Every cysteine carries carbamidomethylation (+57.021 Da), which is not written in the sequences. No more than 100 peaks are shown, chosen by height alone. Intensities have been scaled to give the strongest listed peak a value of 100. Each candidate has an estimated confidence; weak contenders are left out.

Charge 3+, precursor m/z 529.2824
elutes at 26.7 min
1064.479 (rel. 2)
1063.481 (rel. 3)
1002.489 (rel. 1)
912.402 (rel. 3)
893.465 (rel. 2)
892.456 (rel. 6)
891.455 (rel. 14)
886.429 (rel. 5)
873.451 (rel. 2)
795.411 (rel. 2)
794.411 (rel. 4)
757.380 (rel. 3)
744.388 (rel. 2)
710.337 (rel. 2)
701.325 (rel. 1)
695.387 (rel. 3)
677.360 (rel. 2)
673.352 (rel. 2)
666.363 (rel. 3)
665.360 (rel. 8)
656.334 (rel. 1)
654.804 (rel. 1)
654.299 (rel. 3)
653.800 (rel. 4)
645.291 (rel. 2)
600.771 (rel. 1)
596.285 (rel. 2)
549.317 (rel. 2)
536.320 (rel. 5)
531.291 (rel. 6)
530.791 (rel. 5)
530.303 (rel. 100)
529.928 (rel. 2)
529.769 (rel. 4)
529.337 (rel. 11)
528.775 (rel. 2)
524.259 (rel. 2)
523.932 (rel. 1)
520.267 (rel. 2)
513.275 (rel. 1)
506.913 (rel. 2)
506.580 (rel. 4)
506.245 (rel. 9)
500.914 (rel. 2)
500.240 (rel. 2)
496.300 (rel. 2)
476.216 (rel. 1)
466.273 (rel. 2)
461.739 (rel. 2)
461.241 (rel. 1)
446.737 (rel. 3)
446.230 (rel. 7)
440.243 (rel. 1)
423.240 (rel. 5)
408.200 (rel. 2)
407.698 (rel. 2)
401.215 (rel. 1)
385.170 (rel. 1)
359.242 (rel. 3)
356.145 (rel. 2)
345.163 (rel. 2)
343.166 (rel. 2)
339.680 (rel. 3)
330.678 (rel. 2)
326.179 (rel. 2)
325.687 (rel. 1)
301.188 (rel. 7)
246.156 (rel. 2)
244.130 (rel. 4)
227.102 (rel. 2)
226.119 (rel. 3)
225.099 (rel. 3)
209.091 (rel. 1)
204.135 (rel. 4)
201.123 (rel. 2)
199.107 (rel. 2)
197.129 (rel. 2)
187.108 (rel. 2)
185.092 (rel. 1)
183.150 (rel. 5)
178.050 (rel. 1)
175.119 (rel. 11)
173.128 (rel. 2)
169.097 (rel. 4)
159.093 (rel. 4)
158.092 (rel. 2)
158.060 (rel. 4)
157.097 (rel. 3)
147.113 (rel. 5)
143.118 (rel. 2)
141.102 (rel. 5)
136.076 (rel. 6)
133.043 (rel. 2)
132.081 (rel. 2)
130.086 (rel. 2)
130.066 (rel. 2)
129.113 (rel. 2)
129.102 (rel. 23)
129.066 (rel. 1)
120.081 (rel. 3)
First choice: KISHTQPEEITFR (prob. 99%)
Mods: none | Molecular formula: C70H112N20O22 | Calculated mass: 1584.8260 Da | Precursor mass error: -0.4 ppm | Intensity explained: 22% | Bond coverage: 7 of 12 | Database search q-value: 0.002 | From protein: NTR domain-containing protein (A0A8C4F0G1) | Protein positions: 249-261 | Cleavage: one end was not made by the enzyme | Order taken from the database: K1-H4, T5-Q6, T11-F12
Identified fragments: y7 at 891.455; y1 at 175.119; y5 at 665.360; y7^2 at 446.230; y7 isotope at 892.456; y3 at 423.240; y4 at 536.320; y6 at 794.411; y5 isotope at 666.363; b6 at 695.387; imm. F at 120.081; b6-17^2 at 339.680; b4 at 466.273; y6 isotope at 795.411; y1-17 at 158.092; internal PEE at 356.145; b5-18 at 549.317; y7-18 at 873.451; b6-18 at 677.360; imm. R at 129.113; y7 2nd isotope at 893.465; b8^2 at 461.241; y8-17 at 1002.489

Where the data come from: Organism of origin: Dicentrarchus labrax. Sample conditions: material: blood serum. Protease: trypsin. Acquisition was done on Orbitrap Exploris 480.